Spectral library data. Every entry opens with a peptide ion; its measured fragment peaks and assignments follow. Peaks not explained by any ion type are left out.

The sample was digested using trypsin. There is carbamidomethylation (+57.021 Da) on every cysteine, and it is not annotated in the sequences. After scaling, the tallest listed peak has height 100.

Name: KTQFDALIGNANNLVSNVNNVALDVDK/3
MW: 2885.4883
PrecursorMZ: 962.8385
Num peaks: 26
262.14 42 y2
283.14 12 internal VSN-H2O
300.15 18 internal DAL
301.15 12 internal VSN
328.16 14 internal NVN
356.19 16 internal IGNA
476.23 66 y4
589.31 37 y5
620.30 26 b5
635.32 15 y12-H2O^2
660.35 19 y6
691.33 27 b6
694.34 20 b13^2
759.42 28 y7
787.40 14 b7-NH3
804.42 78 b7
917.50 58 b8
970.49 15 y9-NH3
987.51 65 y9
1088.55 15 b10
1255.60 15 b12-H2O
1270.64 39 y12-NH3
1287.64 100 y12
1386.71 12 y13
1387.68 45 b13
1483.76 15 b14-NH3
Est. probability: 99%

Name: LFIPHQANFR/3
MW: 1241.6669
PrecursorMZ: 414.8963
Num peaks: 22
86.10 91 immonium L/I
110.07 40 immonium H
120.08 94 immonium F
175.12 9 y1
183.15 6 internal IP-CO
207.12 12 internal PH-CO
211.14 3 internal IP
233.17 100 a2
235.12 62 internal PH
261.16 23 b2
266.12 6 internal HQ
322.19 2 y2
363.18 6 internal PHQ
386.70 76 y6^2
426.71 7 y7-NH3^2
435.22 78 y7^2
491.76 7 y8^2
507.27 32 y4
618.30 9 y5-NH3
635.33 69 y5
772.39 22 y6
869.44 32 y7
Est. probability: 99%

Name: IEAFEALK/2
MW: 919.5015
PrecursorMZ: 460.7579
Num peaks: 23
84.05 3 immonium E-H2O
84.08 4 immonium K-NH3
86.10 100 immonium L/I
102.06 4 immonium E
120.08 8 immonium F
129.10 7 y1-H2O
130.09 5 y1-NH3
147.11 6 y1
191.12 4 internal AF-CO
201.09 2 internal EA
215.14 36 a2
219.11 3 internal AF
242.19 1 y2-H2O
243.13 16 b2
260.20 6 y2
277.12 2 internal FE
314.17 2 b3
314.21 2 y3-NH3
331.23 6 y3
348.16 8 internal EAF
419.19 7 internal AFEA
607.34 4 y5
678.38 10 y6
Est. probability: 98%